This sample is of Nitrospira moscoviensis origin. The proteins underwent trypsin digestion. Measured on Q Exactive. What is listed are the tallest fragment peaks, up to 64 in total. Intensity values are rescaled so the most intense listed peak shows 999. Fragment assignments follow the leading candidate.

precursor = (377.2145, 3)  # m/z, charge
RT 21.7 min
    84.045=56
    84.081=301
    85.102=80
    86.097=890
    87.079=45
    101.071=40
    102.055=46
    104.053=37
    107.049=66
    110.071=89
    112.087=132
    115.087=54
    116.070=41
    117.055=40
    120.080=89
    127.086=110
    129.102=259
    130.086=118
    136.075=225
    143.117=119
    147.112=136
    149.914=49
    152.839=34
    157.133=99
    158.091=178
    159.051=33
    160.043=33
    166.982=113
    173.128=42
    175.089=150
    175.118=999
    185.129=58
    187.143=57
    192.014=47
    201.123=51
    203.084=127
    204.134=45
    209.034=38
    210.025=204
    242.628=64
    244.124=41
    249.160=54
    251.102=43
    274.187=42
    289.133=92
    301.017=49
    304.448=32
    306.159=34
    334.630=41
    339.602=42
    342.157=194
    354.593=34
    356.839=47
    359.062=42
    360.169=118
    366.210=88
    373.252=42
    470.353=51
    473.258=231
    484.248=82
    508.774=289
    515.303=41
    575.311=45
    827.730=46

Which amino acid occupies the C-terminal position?
The residue is arginine (R).

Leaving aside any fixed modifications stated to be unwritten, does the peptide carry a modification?
No reportable modification.

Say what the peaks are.
175.118: y(1) +R
575.311: y(5)
366.210: y(6)^2+ +R
473.258: y(8)^2+ +VD
508.774: y(9)^2+ +A
185.129: b(2) +LA
158.091: y(1)-NH3
157.133: a(2)
84.045: imm. E-H2O
86.097: imm. L/I
102.055: imm. E
112.087: imm. R-NH3

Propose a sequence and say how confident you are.
LAVDREAVTR 95%

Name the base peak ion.
m/z 175.118 is assigned as y(1), that is, the last residue (R), charge 1+.

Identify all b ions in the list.
b2.